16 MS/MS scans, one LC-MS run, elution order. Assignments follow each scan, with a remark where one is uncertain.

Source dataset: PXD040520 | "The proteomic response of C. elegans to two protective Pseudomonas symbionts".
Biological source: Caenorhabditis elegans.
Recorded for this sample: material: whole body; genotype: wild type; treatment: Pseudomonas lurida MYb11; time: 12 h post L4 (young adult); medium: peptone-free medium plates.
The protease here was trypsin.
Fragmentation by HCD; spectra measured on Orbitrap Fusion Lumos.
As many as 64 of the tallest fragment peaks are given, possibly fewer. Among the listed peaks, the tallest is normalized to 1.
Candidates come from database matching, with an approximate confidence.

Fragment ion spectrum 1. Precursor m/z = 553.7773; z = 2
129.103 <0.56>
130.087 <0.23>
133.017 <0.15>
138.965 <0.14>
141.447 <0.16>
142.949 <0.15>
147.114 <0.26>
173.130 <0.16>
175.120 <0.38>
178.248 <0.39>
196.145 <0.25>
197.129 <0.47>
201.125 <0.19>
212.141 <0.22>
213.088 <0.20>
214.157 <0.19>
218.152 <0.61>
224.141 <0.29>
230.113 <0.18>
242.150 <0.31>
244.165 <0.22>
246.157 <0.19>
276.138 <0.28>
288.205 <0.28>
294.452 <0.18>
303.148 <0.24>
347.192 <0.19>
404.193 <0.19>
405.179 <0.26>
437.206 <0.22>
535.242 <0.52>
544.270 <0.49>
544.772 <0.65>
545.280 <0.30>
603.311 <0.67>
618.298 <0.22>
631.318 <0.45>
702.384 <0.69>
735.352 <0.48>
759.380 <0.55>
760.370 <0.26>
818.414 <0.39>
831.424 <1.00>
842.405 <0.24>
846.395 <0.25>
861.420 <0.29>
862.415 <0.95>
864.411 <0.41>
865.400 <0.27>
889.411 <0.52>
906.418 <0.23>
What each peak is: 175.120 -> y1+; 405.179 -> b3+; 603.311 -> b5+; 702.384 -> b6+; 544.772 -> parent-H2O++
Best candidate: W[Trp->Kynurenin]VDVVVDDR (0.40); alternatively M[Oxidation]KEVADELR (0.20)
Another sequence also explains some of the peaks.

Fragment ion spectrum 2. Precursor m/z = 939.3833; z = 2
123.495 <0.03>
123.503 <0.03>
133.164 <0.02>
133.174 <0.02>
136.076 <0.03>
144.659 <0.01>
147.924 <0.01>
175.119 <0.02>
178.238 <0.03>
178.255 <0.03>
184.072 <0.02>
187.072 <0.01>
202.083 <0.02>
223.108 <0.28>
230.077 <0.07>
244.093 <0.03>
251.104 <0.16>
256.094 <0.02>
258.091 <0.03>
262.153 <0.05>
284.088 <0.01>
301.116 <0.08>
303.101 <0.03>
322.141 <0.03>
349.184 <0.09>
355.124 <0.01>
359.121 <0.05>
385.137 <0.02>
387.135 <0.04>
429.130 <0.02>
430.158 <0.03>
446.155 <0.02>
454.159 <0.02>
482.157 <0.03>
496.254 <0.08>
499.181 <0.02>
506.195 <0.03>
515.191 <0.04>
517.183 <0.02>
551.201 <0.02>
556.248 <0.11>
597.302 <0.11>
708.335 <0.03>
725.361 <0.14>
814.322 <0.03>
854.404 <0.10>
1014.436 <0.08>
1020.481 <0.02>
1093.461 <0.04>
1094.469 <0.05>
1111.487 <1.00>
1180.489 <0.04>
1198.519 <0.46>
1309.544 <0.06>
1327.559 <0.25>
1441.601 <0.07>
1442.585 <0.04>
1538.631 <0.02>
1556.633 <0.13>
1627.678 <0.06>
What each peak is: 175.119 -> y1+; 262.153 -> y2+; 349.184 -> y3+; 496.254 -> y4+; 597.302 -> y5+; 725.361 -> y6+; 854.404 -> y7+; 1014.436 -> y8+; 1111.487 -> y9+; 556.248 -> y9++; 1198.519 -> y10+; 1327.559 -> y11+; 1442.585 -> y12+; 1556.633 -> y13+; 1627.678 -> y14+; 251.104 -> b2+; 322.141 -> b3+; 708.335 -> y6-NH3+; 1094.469 -> y9-NH3+; 1309.544 -> y11-H2O+; 1538.631 -> y13-H2O+; 223.108 -> a2+; 202.083 -> NN[Deamidated]-CO internal; 230.077 -> NN[Deamidated] internal; 258.091 -> PC[Carbamidomethyl] internal; 301.116 -> ANN[Deamidated] internal; 359.121 -> NN[Deamidated]E internal; 387.135 -> PC[Carbamidomethyl]E internal; 430.158 -> ANN[Deamidated]E internal; 446.155 -> NN[Deamidated]ES internal; 515.191 -> PC[Carbamidomethyl]EQ internal; 136.076 -> imm Y
Best candidate: SYANN[Deamidated]ESPC[Carbamidomethyl]EQTFSSR (0.50); alternatively SYAN[Deamidated]NESPC[Carbamidomethyl]EQTFSSR (0.50)
The peaks do not settle the modification site.

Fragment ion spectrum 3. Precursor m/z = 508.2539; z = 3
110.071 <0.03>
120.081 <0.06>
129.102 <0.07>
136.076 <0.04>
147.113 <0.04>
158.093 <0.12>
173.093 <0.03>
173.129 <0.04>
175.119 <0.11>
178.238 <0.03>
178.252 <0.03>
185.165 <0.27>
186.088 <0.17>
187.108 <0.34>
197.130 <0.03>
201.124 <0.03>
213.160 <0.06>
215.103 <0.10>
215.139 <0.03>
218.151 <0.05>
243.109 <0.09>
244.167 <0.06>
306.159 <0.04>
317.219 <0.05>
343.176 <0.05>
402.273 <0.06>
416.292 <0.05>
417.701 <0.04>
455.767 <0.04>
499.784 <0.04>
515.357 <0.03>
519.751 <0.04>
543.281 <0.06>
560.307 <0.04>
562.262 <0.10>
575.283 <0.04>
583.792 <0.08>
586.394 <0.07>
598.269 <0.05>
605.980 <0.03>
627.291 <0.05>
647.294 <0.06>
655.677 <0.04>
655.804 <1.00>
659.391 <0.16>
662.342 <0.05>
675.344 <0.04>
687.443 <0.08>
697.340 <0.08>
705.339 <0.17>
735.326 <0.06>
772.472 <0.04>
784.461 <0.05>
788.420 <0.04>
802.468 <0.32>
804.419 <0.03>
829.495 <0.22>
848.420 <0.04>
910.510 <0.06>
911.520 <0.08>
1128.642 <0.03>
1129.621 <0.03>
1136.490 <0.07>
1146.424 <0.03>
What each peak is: 175.119 -> y1+; 562.262 -> y5+; 675.344 -> y6+; 788.420 -> y7+; 627.291 -> y12++; 655.804 -> y13++; 705.339 -> y14++; 213.160 -> b2+; 735.326 -> b8+; 848.420 -> b9+; 158.093 -> y1-NH3+; 647.294 -> y13-NH3++; 185.165 -> a2+; 186.088 -> GGA internal; 243.109 -> GGGA internal
Best candidate: LVGGGAEEIIANSDR, carrying a sodium ion in place of a proton (+21.982 Da) at an undetermined site (0.90)

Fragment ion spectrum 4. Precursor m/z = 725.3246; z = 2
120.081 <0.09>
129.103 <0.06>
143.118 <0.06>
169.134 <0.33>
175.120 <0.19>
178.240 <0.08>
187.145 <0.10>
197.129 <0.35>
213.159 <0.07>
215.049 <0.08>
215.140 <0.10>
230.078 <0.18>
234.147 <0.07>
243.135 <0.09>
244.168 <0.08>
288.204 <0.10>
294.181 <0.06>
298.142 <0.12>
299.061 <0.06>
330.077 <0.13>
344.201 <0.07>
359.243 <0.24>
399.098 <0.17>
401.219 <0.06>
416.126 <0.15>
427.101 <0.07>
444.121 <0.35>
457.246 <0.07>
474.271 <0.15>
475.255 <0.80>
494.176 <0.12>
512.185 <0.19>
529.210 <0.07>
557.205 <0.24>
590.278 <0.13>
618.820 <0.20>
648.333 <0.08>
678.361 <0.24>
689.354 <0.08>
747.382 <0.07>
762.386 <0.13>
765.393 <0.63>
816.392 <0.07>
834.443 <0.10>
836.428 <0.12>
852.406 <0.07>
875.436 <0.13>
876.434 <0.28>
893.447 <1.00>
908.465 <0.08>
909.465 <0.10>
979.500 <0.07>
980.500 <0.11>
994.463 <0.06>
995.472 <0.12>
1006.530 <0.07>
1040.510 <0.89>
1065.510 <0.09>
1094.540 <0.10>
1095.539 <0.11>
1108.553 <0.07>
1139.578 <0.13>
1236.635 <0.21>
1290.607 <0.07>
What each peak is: 175.120 -> y1+; 288.204 -> y2+; 359.243 -> y3+; 474.271 -> y4+; 678.361 -> y6+; 765.393 -> y7+; 893.447 -> y8+; 1006.530 -> y9+; 215.049 -> b2+; 330.077 -> b3+; 444.121 -> b4+; 557.205 -> b5+; 457.246 -> y4-NH3+; 747.382 -> y7-H2O+; 875.436 -> y8-H2O+; 876.434 -> y8-NH3+; 416.126 -> a4+; 529.210 -> a5+; 120.081 -> imm F
Best candidate: C[Pyro-carbamidomethyl]ADNIQSGFDAIR (0.75)

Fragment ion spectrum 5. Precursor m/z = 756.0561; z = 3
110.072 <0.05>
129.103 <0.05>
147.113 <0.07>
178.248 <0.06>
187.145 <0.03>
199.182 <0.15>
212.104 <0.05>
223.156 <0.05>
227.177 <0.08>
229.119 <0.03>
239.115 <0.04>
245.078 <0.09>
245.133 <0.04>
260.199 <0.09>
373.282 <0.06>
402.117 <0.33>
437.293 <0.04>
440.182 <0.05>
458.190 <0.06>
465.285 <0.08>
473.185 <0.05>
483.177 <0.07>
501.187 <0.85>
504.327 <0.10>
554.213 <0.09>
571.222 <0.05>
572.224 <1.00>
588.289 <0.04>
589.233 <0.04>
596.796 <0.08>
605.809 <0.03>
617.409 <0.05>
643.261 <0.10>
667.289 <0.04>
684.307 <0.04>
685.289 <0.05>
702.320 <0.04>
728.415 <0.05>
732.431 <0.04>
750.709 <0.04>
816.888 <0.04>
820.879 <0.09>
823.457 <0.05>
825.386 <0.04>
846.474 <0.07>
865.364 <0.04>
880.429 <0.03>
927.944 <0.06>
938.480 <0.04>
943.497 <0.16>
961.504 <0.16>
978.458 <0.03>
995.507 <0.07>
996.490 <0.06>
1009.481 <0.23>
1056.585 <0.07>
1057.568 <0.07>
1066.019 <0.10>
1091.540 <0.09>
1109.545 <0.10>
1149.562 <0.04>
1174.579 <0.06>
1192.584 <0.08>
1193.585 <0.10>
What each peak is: 147.113 -> y1+; 260.199 -> y2+; 373.282 -> y3+; 187.145 -> y3++; 504.327 -> y4+; 617.409 -> y5+; 732.431 -> y6+; 846.474 -> y7+; 961.504 -> y8+; 227.177 -> b2+; 465.285 -> b4+; 823.457 -> b7+; 1091.540 -> b10+; 1192.584 -> b11+; 596.796 -> b11++; 825.386 -> b15++; 129.103 -> y1-H2O+; 943.497 -> y8-H2O+; 1056.585 -> y9-H2O+; 1057.568 -> y9-NH3+; 1174.579 -> b11-H2O+; 588.289 -> b11-NH3++; 199.182 -> a2+; 437.293 -> a4+; 458.190 -> LDND internal; 110.072 -> imm H; 1193.585 -> b11+ iso1
Best candidate: IITHPNFN[Ammonia-loss]GNTLDNDIMLIK (0.35); alternatively IITHPNFNGN[Ammonia-loss]TLDNDIMLIK (0.35)
The peaks do not settle the modification site.

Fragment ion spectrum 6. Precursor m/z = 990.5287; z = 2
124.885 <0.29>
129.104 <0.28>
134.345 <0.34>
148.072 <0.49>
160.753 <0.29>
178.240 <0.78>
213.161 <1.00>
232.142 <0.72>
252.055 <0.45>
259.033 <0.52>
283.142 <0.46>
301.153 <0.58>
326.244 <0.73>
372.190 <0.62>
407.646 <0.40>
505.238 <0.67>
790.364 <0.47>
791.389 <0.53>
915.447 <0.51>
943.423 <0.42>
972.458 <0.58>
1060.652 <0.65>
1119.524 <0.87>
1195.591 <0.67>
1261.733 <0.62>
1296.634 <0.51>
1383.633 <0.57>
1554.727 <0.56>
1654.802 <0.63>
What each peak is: 232.142 -> y2+; 505.238 -> y5+; 790.364 -> y8+; 1554.727 -> y16+; 213.161 -> b2+; 326.244 -> b3+; 1119.524 -> y11-H2O+
Best candidate: VIIVATSTGTVFGIDSADGR with an M+1 precursor (0.85)
Formula: C86H143N23O30; Bond coverage: 6 of 19

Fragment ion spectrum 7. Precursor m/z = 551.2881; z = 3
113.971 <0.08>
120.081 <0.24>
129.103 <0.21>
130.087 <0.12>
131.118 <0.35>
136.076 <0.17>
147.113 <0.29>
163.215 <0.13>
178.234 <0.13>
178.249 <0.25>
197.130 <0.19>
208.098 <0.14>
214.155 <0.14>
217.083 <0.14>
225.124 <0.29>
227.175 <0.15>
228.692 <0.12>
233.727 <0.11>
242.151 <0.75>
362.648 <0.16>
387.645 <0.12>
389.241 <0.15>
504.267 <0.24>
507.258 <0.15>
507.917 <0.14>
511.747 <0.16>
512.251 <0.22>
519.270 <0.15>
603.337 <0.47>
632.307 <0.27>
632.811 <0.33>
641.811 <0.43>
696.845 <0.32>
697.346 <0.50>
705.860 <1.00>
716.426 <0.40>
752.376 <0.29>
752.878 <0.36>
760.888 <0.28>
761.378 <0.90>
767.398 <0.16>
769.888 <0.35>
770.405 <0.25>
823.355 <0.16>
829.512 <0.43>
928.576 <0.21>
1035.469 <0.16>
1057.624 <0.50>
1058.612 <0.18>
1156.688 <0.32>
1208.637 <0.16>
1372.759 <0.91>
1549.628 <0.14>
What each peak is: 147.113 -> y1+; 389.241 -> y3+; 504.267 -> y4+; 603.337 -> y5+; 716.426 -> y6+; 829.512 -> y7+; 928.576 -> y8+; 1057.624 -> y9+; 1156.688 -> y10+; 705.860 -> y12++; 769.888 -> y13++; 242.151 -> b2+; 823.355 -> b7+; 129.103 -> y1-H2O+; 130.087 -> y1-NH3+; 697.346 -> y12-NH3++; 760.888 -> y13-H2O++; 761.378 -> y13-NH3++; 225.124 -> b2-NH3+; 214.155 -> a2+; 227.175 -> LI internal
Best candidate: LQSEVEVLIVDLEK, carrying a calcium ion in place of two protons (+37.947 Da) at an undetermined site (0.90)

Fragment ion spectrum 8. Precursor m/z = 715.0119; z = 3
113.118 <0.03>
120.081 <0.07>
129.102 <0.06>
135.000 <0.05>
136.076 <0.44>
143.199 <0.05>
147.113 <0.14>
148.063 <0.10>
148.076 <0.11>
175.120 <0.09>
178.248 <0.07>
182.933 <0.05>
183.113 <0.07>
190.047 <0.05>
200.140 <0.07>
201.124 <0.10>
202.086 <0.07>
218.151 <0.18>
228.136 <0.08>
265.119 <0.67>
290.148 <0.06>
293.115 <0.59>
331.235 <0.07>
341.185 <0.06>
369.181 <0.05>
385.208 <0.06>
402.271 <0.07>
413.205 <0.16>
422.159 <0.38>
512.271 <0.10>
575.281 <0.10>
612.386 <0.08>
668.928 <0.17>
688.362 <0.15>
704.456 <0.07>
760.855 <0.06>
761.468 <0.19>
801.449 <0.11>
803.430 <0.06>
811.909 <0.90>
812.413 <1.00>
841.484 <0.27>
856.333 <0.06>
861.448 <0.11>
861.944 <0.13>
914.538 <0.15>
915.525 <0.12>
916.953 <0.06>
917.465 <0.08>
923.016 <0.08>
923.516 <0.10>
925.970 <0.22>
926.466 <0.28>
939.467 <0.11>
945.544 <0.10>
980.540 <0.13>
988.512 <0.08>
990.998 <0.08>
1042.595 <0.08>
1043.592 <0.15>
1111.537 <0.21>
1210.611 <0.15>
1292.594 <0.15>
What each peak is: 147.113 -> y1+; 218.151 -> y2+; 331.235 -> y3+; 402.271 -> y4+; 939.467 -> y8+; 1111.537 -> y10+; 1210.611 -> y11+; 811.909 -> y15++; 861.448 -> y16++; 925.970 -> y17++; 293.115 -> b2+; 422.159 -> b3+; 129.102 -> y1-H2O+; 200.140 -> y2-H2O+; 201.124 -> y2-NH3+; 916.953 -> y17-H2O++; 917.465 -> y17-NH3++; 265.119 -> a2+; 413.205 -> EVPS internal; 512.271 -> PSEVV internal; 136.076 -> imm Y; 812.413 -> y15++ iso1; 861.944 -> y16++ iso1; 926.466 -> y17++ iso1
Best candidate: YEEVPSEVVTAAEEWAIAK, carrying a sodium ion in place of a proton (+21.982 Da) at an undetermined site (0.90)

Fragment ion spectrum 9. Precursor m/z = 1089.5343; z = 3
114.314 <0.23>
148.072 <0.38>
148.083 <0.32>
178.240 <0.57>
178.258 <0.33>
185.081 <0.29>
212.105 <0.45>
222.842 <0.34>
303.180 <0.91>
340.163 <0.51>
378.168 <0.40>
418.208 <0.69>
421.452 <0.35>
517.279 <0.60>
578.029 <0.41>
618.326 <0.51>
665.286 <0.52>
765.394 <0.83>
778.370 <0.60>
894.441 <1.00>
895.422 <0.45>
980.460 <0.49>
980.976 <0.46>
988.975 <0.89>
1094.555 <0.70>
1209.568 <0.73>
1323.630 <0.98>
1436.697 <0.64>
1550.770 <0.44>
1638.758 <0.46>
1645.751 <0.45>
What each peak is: 303.180 -> y3+; 418.208 -> y4+; 517.279 -> y5+; 618.326 -> y6+; 765.394 -> y7+; 894.441 -> y8+; 1094.555 -> y10+; 1323.630 -> y12+; 1436.697 -> y13+; 1550.770 -> y14+; 988.975 -> y18++; 378.168 -> b3+; 665.286 -> b6+; 778.370 -> b7+; 980.460 -> y18-NH3++; 212.105 -> PN internal; 340.163 -> PNQ internal
Best candidate: VYDASEIIVGEIPNQSNLNDTVEFTVDAGR with an M+1 precursor (0.99)
Formula: C141H221N37O52; Bond coverage: 14 of 29

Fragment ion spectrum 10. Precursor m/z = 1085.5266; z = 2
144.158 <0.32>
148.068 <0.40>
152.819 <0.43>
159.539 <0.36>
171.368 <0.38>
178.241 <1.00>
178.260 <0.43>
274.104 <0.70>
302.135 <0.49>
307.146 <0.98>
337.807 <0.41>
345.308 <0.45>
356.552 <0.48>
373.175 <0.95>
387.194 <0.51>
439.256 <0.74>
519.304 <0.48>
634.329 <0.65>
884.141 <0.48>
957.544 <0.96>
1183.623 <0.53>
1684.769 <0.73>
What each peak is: 307.146 -> y2+; 519.304 -> y4+; 634.329 -> y5+; 957.544 -> y8+; 302.135 -> b3+; 373.175 -> b4+; 1183.623 -> y10-H2O+; 274.104 -> SDA internal; 387.194 -> SDAL internal; 439.256 -> DPII internal
Best candidate: VSDALFDGYEDPIIDIVC[Carbamidomethyl]K with an M+1 precursor (0.90)
Formula: C97H149N21O33S; Bond coverage: 6 of 18

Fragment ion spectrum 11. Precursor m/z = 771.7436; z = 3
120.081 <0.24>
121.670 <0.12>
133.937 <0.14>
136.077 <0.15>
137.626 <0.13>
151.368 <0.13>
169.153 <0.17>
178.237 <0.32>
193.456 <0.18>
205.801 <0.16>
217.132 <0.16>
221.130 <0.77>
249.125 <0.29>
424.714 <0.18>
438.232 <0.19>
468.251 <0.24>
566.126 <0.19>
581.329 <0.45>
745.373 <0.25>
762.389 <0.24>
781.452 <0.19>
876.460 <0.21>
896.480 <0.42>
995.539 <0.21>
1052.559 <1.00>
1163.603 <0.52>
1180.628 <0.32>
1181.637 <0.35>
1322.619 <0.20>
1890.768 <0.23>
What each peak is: 468.251 -> y4+; 581.329 -> y5+; 781.452 -> y7+; 896.480 -> y8+; 995.539 -> y9+; 1052.559 -> y10+; 1180.628 -> y11+; 249.125 -> b2+; 762.389 -> b8+; 1163.603 -> y11-NH3+; 221.130 -> a2+; 120.081 -> imm F; 136.077 -> imm Y; 1181.637 -> y11+ iso1
Best candidate: TFASVNAALASVQGVDSLLASYK with an M+1 precursor (0.90)
Formula: C103H166N26O34; Bond coverage: 9 of 22

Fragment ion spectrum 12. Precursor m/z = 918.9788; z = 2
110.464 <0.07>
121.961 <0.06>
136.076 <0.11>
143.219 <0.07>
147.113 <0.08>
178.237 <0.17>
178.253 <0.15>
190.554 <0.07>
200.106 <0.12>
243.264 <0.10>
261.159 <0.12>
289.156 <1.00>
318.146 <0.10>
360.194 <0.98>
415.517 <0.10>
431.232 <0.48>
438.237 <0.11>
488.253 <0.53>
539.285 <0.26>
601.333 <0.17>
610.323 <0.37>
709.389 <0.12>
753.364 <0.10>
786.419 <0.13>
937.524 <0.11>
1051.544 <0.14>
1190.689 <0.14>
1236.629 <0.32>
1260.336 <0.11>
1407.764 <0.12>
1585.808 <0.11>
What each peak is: 147.113 -> y1+; 438.237 -> y3+; 539.285 -> y4+; 610.323 -> y5+; 709.389 -> y6+; 1051.544 -> y9+; 1236.629 -> y11+; 289.156 -> b2+; 360.194 -> b3+; 431.232 -> b4+; 488.253 -> b5+; 601.333 -> b6+; 786.419 -> b8+; 261.159 -> a2+; 200.106 -> AAG internal; 136.076 -> imm Y
Best candidate: [Formyl]-FLAAGLNADNLVATYQK (0.90)
Formula: C83H129N21O26; Bond coverage: 11 of 16

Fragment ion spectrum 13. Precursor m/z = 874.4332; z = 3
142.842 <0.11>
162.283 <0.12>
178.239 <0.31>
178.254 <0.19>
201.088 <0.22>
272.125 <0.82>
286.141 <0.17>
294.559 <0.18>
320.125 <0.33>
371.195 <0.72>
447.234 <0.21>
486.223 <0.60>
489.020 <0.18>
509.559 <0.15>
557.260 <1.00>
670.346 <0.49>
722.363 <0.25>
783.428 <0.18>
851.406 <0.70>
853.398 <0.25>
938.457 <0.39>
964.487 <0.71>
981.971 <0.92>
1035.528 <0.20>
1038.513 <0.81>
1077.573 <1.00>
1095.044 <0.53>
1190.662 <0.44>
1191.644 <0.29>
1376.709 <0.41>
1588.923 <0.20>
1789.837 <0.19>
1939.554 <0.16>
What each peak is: 964.487 -> y8+; 1035.528 -> y9+; 853.398 -> y15++; 938.457 -> y17++; 981.971 -> y18++; 1038.513 -> y19++; 1095.044 -> y20++; 320.125 -> b3+; 286.141 -> DGL internal
Best candidate: FDGLLLSGLPTTFSDASQTLISC[Carbamidomethyl]R + a sodium ion in place of a proton (+21.982 Da) (site open) (0.40)

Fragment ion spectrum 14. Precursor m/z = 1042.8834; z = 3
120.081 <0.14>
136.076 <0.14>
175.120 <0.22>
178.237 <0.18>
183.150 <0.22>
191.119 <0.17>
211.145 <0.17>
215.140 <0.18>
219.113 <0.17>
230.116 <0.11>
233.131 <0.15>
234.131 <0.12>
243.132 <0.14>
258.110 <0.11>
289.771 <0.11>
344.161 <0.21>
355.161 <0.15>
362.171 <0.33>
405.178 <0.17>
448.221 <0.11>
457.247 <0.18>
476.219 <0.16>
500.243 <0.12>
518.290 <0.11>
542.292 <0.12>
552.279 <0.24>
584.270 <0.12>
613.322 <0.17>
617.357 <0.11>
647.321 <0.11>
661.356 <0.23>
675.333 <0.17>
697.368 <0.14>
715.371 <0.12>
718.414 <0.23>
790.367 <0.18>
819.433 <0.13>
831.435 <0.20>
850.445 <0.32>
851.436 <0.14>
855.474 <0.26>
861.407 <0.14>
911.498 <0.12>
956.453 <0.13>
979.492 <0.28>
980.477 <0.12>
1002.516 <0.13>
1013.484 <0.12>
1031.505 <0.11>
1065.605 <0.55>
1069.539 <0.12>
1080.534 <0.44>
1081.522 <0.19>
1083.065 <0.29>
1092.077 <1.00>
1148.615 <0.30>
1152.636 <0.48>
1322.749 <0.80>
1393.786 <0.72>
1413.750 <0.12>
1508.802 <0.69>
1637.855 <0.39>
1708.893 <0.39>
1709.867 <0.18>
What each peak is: 175.120 -> y1+; 518.290 -> y4+; 617.357 -> y5+; 718.414 -> y6+; 855.474 -> y7+; 1065.605 -> y9+; 1152.636 -> y10+; 1322.749 -> y12+; 1393.786 -> y13+; 1508.802 -> y14+; 1637.855 -> y15+; 819.433 -> y15++; 1708.893 -> y16+; 911.498 -> y17++; 1092.077 -> y20++; 1148.615 -> y21++; 219.113 -> b2+; 405.178 -> b4+; 476.219 -> b5+; 831.435 -> b8+; 1083.065 -> y20-H2O++; 191.119 -> a2+; 448.221 -> a5+; 183.150 -> IP-CO internal; 211.145 -> IP internal; 215.140 -> TL internal; 258.110 -> ADA internal; 344.161 -> PYT-H2O internal; 362.171 -> PYT internal; 120.081 -> imm F; 136.076 -> imm Y
Best candidate: AFADALELIPYTLAEN[Deamidated]AGLSPIHTVTELR (0.99)
Formula: C142H224N34O45; Bond coverage: 18 of 28

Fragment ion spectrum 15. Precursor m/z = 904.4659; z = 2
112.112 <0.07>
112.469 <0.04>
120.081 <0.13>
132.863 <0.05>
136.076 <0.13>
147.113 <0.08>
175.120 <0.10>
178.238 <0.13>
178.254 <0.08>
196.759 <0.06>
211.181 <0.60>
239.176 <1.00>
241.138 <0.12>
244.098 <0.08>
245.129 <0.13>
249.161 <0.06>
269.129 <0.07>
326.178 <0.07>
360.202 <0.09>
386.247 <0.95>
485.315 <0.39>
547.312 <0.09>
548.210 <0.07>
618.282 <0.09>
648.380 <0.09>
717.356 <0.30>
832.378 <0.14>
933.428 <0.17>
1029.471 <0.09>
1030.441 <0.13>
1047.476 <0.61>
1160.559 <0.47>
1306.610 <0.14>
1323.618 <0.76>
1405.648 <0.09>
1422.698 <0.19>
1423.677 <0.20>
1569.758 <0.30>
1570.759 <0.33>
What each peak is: 175.120 -> y1+; 360.202 -> y3+; 618.282 -> y5+; 717.356 -> y6+; 832.378 -> y7+; 933.428 -> y8+; 1047.476 -> y9+; 1160.559 -> y10+; 1323.618 -> y11+; 1422.698 -> y12+; 1569.758 -> y13+; 239.176 -> b2+; 386.247 -> b3+; 485.315 -> b4+; 648.380 -> b5+; 1029.471 -> y9-H2O+; 1030.441 -> y9-NH3+; 1306.610 -> y11-NH3+; 1405.648 -> y12-NH3+; 211.181 -> a2+; 120.081 -> imm F; 136.076 -> imm Y; 1570.759 -> y13+ iso1
Best candidate: [Delta:H(2)C(2)]-VLFVYINTDVEENAR (0.85)
Bond coverage: 11 of 14

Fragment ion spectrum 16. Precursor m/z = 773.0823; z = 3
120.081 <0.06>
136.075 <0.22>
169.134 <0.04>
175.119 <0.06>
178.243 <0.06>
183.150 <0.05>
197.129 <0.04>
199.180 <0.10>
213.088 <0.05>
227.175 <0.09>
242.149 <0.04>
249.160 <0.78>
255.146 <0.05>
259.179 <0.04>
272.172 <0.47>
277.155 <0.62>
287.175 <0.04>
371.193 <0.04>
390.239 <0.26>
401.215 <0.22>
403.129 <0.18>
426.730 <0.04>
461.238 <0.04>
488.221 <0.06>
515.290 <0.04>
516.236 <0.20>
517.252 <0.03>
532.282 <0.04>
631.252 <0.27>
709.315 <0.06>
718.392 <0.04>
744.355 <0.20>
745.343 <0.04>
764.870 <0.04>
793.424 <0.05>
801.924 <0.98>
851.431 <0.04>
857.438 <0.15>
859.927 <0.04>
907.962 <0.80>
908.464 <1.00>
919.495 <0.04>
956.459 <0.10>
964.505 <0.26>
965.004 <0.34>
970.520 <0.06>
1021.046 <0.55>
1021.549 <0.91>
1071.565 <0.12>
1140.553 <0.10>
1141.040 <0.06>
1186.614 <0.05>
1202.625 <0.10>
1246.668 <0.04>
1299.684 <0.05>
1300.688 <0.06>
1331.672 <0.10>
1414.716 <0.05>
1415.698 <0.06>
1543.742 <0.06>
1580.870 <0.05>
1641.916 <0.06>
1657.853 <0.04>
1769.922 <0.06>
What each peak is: 175.119 -> y1+; 272.172 -> y2+; 401.215 -> y3+; 516.236 -> y4+; 744.355 -> y6+; 857.438 -> y7+; 970.520 -> y8+; 1071.565 -> y9+; 1299.684 -> y11+; 907.962 -> y16++; 964.505 -> y17++; 1021.046 -> y18++; 277.155 -> b2+; 390.239 -> b3+; 1246.668 -> b11+; 255.146 -> y2-NH3+; 249.160 -> a2+; 199.180 -> II-CO internal; 227.175 -> II internal; 461.238 -> ILPD[Cation:Na] internal; 136.075 -> imm Y; 908.464 -> y16++ iso1; 965.004 -> y17++ iso1; 1021.549 -> y18++ iso1; 1300.688 -> y11+ iso1
Best candidate: YIILPDPLALDTLLIDDEPR with a sodium ion in place of a proton (+21.982 Da); the site is not settled (0.90)